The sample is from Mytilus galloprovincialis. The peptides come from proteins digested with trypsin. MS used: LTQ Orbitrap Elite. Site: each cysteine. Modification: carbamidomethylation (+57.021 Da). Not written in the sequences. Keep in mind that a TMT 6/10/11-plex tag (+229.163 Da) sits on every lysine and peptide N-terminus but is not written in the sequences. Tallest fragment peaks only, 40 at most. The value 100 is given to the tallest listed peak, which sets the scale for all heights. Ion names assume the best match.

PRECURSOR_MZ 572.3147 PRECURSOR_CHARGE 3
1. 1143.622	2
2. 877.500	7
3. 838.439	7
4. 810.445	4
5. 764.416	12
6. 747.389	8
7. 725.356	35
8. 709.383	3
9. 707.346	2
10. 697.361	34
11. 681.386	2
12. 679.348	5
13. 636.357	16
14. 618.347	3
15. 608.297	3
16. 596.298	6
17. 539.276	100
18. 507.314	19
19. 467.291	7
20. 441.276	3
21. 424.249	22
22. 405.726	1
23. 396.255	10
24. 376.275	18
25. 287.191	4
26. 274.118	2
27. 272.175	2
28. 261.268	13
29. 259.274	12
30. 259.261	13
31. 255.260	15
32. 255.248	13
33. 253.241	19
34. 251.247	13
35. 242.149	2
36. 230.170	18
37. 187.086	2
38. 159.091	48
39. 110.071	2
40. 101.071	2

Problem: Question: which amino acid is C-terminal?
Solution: Lysine (K).

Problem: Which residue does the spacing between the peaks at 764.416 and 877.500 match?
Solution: The interval measures 113.084 and matches leucine or isoleucine (L/I), residue mass 113.084.

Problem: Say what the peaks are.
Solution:
ion	m/z
imm(Q)	101.071
imm(H)	110.071
imm(W)	159.091
tag ion	230.170
internal LQ	242.149
b1+	287.191
y1+	376.275
a2+	396.255
b2+	424.249
y2+	507.314
b3+	539.276
b8-NH3++	596.298
y3-H2O+	618.347
y3+	636.357
a4+	697.361
b4-H2O+	707.346
b4+	725.356
y4-NH3+	747.389
y4+	764.416
a5+	810.445
b5+	838.439
y5+	877.500

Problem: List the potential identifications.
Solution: GHDWILQEMK (99%)